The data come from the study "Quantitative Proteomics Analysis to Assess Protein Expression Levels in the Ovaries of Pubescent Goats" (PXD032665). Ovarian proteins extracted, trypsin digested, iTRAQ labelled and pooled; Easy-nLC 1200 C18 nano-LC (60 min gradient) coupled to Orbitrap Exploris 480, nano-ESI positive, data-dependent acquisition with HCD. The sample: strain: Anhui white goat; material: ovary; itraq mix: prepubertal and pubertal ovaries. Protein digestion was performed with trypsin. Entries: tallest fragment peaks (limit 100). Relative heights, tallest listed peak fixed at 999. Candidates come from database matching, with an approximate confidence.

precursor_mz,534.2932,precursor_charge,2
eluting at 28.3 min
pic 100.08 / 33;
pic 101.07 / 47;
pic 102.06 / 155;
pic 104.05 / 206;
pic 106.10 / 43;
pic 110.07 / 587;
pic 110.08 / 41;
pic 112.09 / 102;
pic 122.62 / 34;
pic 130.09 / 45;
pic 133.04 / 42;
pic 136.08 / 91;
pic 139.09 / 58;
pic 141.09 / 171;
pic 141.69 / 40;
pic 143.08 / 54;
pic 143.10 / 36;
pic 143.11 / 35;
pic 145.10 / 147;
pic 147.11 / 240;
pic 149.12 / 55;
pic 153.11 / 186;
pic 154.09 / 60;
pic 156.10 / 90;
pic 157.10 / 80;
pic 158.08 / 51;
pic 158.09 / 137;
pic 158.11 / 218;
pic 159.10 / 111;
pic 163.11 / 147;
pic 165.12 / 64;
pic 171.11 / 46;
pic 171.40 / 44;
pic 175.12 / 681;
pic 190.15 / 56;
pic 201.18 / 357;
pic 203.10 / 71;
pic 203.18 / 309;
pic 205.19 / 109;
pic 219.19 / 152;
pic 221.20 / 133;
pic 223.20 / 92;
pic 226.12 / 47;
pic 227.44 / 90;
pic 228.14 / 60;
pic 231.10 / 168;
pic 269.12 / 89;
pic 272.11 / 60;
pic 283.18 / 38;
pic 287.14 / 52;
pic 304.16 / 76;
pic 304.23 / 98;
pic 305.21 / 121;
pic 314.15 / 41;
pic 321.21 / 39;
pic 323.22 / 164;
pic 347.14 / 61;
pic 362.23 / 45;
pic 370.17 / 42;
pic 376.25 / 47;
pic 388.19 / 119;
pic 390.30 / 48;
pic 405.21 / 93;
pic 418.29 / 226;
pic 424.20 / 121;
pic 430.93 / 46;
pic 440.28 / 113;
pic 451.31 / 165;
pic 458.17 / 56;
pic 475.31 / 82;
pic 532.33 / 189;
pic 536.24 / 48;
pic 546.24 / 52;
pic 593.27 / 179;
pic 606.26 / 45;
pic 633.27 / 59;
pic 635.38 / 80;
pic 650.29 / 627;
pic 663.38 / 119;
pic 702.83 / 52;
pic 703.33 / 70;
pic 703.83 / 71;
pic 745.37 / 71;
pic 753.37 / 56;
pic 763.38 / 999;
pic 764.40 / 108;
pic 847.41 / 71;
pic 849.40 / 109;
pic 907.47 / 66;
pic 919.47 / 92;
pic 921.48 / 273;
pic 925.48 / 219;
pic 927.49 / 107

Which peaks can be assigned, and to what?
* 175.12 = y_1
* 304.16 = y_2
* 405.21 = y_3
* 536.24 = y_4
* 593.27 = y_5
* 650.29 = y_6
* 418.29 = b_1
* 475.31 = b_2
* 532.33 = b_3
* 663.38 = b_4
* 158.09 = y_1-NH3
* 287.14 = y_2-NH3
* 388.19 = y_3-NH3
* 633.27 = y_6-NH3
* 390.30 = a_1
* 635.38 = a_4
* 347.14 = int GGMT
* 102.06 = immonium E
* 104.05 = immonium M
* 112.09 = immonium R-NH3
* 305.21 = tag ion

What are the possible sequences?
(+304.21)-IGGMTER (prob. 0.98)

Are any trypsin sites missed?
None present.

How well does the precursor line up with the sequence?
The m/z should be 534.2947 in theory, so the error is -2.7 ppm.

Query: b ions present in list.
b1, b2, b3 and b4.